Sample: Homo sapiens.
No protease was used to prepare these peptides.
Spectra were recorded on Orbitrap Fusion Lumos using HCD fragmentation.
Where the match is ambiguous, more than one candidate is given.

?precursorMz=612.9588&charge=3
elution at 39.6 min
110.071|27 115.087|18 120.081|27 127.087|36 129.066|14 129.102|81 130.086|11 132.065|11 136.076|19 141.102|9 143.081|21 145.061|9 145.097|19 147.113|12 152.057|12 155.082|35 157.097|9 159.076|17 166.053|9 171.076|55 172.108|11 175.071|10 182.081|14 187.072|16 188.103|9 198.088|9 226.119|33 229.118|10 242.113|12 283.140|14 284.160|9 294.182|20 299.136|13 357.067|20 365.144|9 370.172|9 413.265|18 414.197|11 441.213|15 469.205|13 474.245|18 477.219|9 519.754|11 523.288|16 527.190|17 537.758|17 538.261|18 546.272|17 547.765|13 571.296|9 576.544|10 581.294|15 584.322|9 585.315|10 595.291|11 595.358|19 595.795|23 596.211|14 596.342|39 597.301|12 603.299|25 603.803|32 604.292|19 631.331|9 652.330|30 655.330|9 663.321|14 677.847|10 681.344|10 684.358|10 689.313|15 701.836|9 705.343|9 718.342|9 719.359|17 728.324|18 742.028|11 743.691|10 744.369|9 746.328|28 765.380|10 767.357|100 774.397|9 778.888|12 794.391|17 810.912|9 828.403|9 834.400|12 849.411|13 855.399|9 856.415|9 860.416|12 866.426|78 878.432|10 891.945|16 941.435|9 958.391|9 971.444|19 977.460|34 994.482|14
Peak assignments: y1 at 147.113, y2 at 294.182, y4 at 523.288, y5 at 652.330, y6 at 767.357, y7 at 866.426, y8 at 994.482, y9²⁺ at 546.272, b6 at 689.313, b7 at 746.328, b9 at 971.444, y1-H2O at 129.102, y1-NH3 at 130.086, y8-NH3 at 977.460, y9-NH3²⁺ at 537.758, b4-H2O at 414.197, b7-H2O at 728.324, b9-H2O²⁺ at 477.219, a2 at 175.071, a7 at 718.342, int(QGP) at 283.140, imm F at 120.081, y9-NH3²⁺ isotope at 538.261
Suggested sequence: DSKTEQGPQVDETQFK (0.99)
Monoisotopic mass: 1835.8537 Da
Mass error: +0.5 ppm
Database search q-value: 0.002
Order taken from the database: D1-Q6, T13-Q14